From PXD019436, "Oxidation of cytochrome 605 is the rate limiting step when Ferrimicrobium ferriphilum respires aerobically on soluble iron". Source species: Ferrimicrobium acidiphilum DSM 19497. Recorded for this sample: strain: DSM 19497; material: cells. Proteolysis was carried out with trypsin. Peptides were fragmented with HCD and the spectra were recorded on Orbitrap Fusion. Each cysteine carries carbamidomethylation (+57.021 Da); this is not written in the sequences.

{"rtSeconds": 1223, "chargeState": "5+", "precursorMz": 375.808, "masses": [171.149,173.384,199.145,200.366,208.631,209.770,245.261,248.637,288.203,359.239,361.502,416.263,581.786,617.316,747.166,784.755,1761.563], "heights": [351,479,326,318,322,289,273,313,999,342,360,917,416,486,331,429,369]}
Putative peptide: VVITHGHHDHIGGVGALR (tentative, 60%) or anything else (tentative, 40%)
Peaks accounted for:
171.149	a2
199.145	b2
208.631	y4^2+
288.203	y2
359.239	y3
416.263	y4